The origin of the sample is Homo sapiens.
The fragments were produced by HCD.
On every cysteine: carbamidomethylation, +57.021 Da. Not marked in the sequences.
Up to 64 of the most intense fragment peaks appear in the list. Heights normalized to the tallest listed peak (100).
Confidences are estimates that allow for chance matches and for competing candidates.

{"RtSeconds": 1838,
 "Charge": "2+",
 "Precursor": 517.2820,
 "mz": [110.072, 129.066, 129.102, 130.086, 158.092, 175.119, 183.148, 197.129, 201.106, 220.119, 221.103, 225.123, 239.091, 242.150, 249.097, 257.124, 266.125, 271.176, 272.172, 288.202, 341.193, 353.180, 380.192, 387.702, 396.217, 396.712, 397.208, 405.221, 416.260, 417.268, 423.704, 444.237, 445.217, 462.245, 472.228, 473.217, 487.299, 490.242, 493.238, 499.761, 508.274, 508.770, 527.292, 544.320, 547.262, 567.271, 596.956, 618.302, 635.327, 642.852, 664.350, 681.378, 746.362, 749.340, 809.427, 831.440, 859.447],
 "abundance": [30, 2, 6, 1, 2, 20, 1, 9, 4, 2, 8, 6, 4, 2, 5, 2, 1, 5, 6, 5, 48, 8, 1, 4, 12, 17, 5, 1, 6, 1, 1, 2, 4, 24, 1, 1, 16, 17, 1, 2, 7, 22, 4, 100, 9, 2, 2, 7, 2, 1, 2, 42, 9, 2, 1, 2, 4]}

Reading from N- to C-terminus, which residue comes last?
Arginine, written R.

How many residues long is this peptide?
The peptide is 9 residues long.

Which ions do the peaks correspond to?
immonium H 110.072 | internal GA 129.066 | y(1)-NH3 158.092 | y(1) 175.119 | a(2) 197.129 | b(2) 225.123 | internal LQ 242.150 | internal GAQ 257.124 | internal QH 266.125 | y(2)-NH3 271.176 | y(2) 288.202 | y(6)^2 341.193 | b(3) 353.180 | y(7)-NH3^2 396.712 | y(7)^2 405.221 | y(3) 416.260 | a(4) 462.245 | b(4)-H2O 472.228 | b(4)-NH3 473.217 | y(4) 487.299 | b(4) 490.242 | prec-H2O^2 508.274 | prec-NH3^2 508.770 | y(5)-NH3 527.292 | y(5) 544.320 | b(5) 547.262 | b(6) 618.302 | y(6)-NH3 664.350 | y(6) 681.378 | b(7) 746.362 | y(7) 809.427 | b(8) 859.447

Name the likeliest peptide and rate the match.
[Gln->pyro-Glu]-QLQHGAQIR, probability 99%

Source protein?
tRNA-uridine aminocarboxypropyltransferase 2 (DTWD2, Q8NBA8), residues 255 to 263.

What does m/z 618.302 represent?
What appears at m/z 618.302 is b(6), namely the first 6 residues (QLQHGA), charge 1+.